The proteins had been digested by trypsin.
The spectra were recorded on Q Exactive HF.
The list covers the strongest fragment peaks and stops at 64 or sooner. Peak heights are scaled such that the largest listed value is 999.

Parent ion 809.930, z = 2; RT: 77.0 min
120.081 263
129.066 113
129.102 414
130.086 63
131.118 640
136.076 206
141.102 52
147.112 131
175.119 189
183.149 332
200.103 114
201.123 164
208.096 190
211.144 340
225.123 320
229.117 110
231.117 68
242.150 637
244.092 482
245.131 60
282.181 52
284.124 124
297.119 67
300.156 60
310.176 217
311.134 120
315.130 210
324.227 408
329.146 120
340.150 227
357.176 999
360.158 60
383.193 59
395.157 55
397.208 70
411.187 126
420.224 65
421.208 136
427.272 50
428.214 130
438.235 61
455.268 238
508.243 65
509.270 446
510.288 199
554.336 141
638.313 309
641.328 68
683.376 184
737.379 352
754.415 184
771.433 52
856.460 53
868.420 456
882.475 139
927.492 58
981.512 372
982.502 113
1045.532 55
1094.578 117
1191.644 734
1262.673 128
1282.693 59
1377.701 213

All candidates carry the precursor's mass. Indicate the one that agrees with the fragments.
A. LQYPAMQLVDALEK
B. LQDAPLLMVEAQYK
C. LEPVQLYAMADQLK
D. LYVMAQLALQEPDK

B, i.e. LQDAPLLMVEAQYK. A count of matched b and y ions gives 3 for A, 16 for B, 2 for C and 1 for D.

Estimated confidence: 99%
Identified fragments:
y1 147.11
y2 310.18
y3 438.24
y4 509.27
y5 638.31
y6 737.38
y7 868.42
y8 981.51
y9 1094.58
y10 1191.64
y11 1262.67
y12 1377.70
b2 242.15
b3 357.18
b4 428.21
b8 882.48
y1-H2O 129.10
y1-NH3 130.09
y3-H2O 420.22
y3-NH3 421.21
b2-NH3 225.12
b3-NH3 340.15
b4-NH3 411.19
b5-NH3 508.24
int. PL-CO 183.15
int. AQ 200.10
int. VE-CO 201.12
int. PL 211.14
int. VE 229.12
int. MV 231.12
int. QD 244.09
int. LM 245.13
int. APL 282.18
int. DAP 284.12
int. VEA 300.16
int. EAQ-H2O 311.13
int. QDA 315.13
int. PLL 324.23
int. EAQ 329.15
int. MVE 360.16
int. DAPL 397.21
int. PLLM 455.27
int. PLLMV 554.34
int. PLLMVE 683.38
imm Y 136.08